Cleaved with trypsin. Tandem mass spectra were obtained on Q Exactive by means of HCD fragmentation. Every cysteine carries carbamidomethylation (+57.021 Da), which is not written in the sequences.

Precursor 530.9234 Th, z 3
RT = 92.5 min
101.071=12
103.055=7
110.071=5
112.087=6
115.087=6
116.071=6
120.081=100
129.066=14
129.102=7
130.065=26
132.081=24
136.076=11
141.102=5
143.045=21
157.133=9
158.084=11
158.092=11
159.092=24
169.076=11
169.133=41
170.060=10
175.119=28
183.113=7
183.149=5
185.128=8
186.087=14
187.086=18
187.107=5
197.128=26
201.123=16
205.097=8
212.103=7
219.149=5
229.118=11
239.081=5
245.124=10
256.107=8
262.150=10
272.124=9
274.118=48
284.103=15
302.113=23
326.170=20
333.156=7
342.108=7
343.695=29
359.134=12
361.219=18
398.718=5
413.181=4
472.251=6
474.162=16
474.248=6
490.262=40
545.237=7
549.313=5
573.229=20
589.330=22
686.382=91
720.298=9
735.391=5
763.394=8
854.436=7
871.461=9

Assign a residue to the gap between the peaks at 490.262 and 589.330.
The gap is 99.068, which matches valine (V), residue mass 99.068.

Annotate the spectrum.
ion	m/z
y1 +R	175.119
y2 +S	262.150
y3 +V	361.219
y4 +E	490.262
y5 +V	589.330
y6 +P	686.382
y6^2+	343.695
y8 +GQ	871.461
b2 +DW	302.113
b3 +G	359.134
b4 +D	474.162
b5 +V	573.229
b6 +F	720.298
y1-NH3	158.092
y2-NH3	245.124
y4-H2O	472.251
y7-H2O^2+	398.718
y8-NH3	854.436
b2-H2O	284.103
a2	274.118
a5	545.237
int. PV-CO	169.133
int. GQ	186.087
int. VS	187.107
int. PV	197.128
int. VE-CO	201.123
int. FG	205.097
int. VE	229.118
int. GDV	272.124
int. PVE	326.170
int. FGQ	333.156
imm(Q)	101.071
imm(R-NH3)	112.087
imm(F)	120.081
imm(W)	159.092

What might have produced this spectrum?
1. DWGDVFGQPVEVSR (confidence 99%)

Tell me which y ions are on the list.
y1, y2, y3, y4, y5, y6 and y8.

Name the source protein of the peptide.
Cytosol aminopeptidase domain-containing protein (Bma-lap-2, A0A4E9FSX9), residues 399 to 412.

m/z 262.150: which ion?
The signal at m/z 262.150 is annotated y2: the last 2 residues (SR), charge 1+.

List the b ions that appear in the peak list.
b2, b3, b4, b5 and b6.